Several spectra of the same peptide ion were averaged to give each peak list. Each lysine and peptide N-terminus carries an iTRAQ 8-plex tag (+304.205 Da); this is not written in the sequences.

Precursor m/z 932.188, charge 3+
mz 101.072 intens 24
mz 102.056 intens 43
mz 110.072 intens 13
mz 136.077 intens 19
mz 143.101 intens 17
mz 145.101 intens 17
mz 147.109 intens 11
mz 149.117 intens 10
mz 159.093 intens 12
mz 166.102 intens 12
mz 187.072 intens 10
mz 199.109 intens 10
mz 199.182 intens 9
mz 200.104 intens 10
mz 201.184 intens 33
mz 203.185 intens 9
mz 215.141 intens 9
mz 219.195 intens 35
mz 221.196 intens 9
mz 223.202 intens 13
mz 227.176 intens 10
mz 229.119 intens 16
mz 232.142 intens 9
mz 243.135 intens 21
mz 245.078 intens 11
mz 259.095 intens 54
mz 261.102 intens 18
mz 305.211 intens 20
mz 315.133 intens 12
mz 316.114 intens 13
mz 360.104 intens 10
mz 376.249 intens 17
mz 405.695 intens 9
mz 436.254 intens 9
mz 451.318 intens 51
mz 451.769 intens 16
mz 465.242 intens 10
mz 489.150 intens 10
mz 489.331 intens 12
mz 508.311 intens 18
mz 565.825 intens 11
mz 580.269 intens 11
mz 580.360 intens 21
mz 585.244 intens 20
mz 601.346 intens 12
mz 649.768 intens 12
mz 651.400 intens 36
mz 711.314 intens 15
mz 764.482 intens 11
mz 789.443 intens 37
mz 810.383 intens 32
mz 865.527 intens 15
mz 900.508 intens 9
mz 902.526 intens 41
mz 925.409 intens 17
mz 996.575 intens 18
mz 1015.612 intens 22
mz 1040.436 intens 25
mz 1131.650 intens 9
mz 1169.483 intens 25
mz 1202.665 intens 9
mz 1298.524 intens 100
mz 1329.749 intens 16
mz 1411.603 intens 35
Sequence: ALNADLIDAQVEQLMTLAEK
How sure: 0.99
Not ruled out: none found
PTMs: only the fixed ones | Backbone bonds with an ion: 12 of 19 | Species: Escherichia coli | Order not shown by the fragments: N3-D5, D8-Q10, V11-L14
Peak labels: {"y1": 451.318, "E immonium": 102.056, "b6": 902.526, "b5": 789.443, "y3": 651.400, "Q immonium": 101.072, "b7": 1015.612, "y2": 580.360, "whole tag": 305.211, "y6": 996.575, "b1": 376.249, "b10": 1329.749, "y5": 865.527, "DAQ internal": 315.133, "b2": 489.331, "y4": 764.482}

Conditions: The analysed material came from Escherichia coli. Fragmentation type: HCD.